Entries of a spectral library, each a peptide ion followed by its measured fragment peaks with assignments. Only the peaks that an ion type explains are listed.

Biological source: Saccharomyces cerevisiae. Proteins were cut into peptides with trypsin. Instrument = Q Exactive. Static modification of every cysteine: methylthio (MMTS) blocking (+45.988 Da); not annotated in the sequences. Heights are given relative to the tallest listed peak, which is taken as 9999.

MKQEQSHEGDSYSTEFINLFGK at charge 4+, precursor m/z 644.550
186.1230 990 (y2-H2O)
200.1384 1432 (internal IN-CO)
204.1338 5180 (y2)
225.0968 799 (internal SH)
228.1338 2956 (internal IN)
233.1639 3820 (internal FI-CO)
249.1225 2320 (internal EF-CO)
260.1419 1793 (b2)
261.1602 1716 (internal FI)
277.1183 1644 (internal EF)
341.2176 1493 (internal INL)
351.2018 7470 (y3)
375.2018 3835 (internal FIN)
388.1998 1034 (b3)
464.2858 3322 (y4)
488.2870 1346 (internal FINL)
561.3020 1937 (y5-NH3)
578.3279 9999 (y5)
585.7440 1754 (b10++)
620.2538 2326 (b11-H2O++)
629.2593 4653 (b11++)
691.4128 8583 (y6)
701.7865 1734 (b12-H2O++)
710.7907 1764 (b12++)
745.3046 1694 (b13-H2O++)
754.3063 938 (b13++)
795.8272 979 (b14-H2O++)
796.3199 1318 (b14-NH3++)
838.4800 9545 (y7)
869.3539 1604 (b15++)
949.5110 899 (y8-H2O)
967.5253 2780 (y8)
ID confidence: 99%

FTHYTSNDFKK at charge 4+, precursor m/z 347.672
110.0715 1015 (imm(H))
120.0809 9999 (imm(F))
129.1022 3061 (y1-H2O)
130.0862 972 (y1-NH3)
136.0756 2440 (imm(Y))
147.1126 1496 (y1)
211.6414 825 (y3++)
221.1279 211 (a2)
239.1133 1232 (internal TH)
258.1814 159 (y2-NH3)
275.2076 597 (y2)
276.1699 304 (internal FK)
301.1284 269 (internal HY)
402.1776 468 (internal THY)
422.2764 550 (y3)
503.2256 241 (internal THYT)
537.3017 418 (y4)
634.3186 226 (y5-NH3)
651.3430 213 (y5)
738.3762 336 (y6)
ID confidence: 99%

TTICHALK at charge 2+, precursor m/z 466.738
74.0604 3335 (a1)
84.0811 5976 (imm(K-NH3))
86.0967 9999 (imm(L/I))
110.0714 1517 (imm(H))
129.1020 4492 (y1-H2O)
130.0859 4902 (y1-NH3)
147.1122 3103 (y1)
157.1328 866 (internal AL-CO)
175.1066 4419 (a2)
185.0911 915 (b2-H2O)
185.1274 287 (internal AL)
187.1441 1943 (internal TI-CO)
203.1017 3056 (b2)
209.1030 342 (internal HA)
215.1382 341 (internal TI)
260.1960 390 (y2)
287.0626 417 (internal CH)
298.1754 525 (b3-H2O)
331.2332 1144 (y3)
358.0990 1623 (internal CHA)
400.1450 1056 (internal ICH)
407.2087 355 (y7-H2O++)
471.1829 2235 (internal ICHA)
617.2866 3632 (y5)
673.2777 336 (b6)
730.3732 3628 (y6)
ID confidence: 99%

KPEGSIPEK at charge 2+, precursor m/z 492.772
70.0653 3545 (imm(P))
84.0444 206 (imm(E-H2O))
84.0808 9999 (imm(K-NH3))
86.0962 835 (imm(L/I))
101.1070 956 (a1)
102.0548 684 (imm(E))
117.0653 311 (internal GS-CO)
129.1014 6020 (y1-H2O)
130.0854 1693 (y1-NH3)
145.0605 207 (internal GS)
147.1118 3213 (y1)
183.1114 1103 (internal SI-H2O)
199.1059 814 (internal PE-CO)
201.1218 970 (internal SI)
209.1268 370 (b2-NH3)
226.1539 790 (b2)
227.1014 1582 (internal PE)
258.1438 286 (y2-H2O)
276.1558 215 (y2)
337.1861 305 (b3-H2O)
355.1942 942 (b3)
373.2058 4397 (y3)
428.7200 1171 (y8++)
483.7642 350 (parent-H2O++)
484.2537 1248 (parent-NH3++)
499.2434 309 (b5)
612.3304 2334 (b6)
630.3406 991 (y6)
759.3823 1105 (y7)
838.4215 965 (b8)
856.4347 2868 (y8)
ID confidence: 99%

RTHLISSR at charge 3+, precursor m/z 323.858
86.0970 9999 (imm(L/I))
110.0717 2470 (imm(H))
112.0871 384 (imm(R-NH3))
158.0926 297 (y1-NH3)
175.1185 1800 (y1)
198.1110 779 (b3++)
258.1556 313 (b2)
262.1515 243 (y2)
349.1828 3952 (y3)
367.2200 431 (a3)
395.2147 3737 (b3)
462.2663 3828 (y4)
480.3038 313 (a4)
508.2966 1395 (b4)
575.3528 419 (y5)
ID confidence: 99%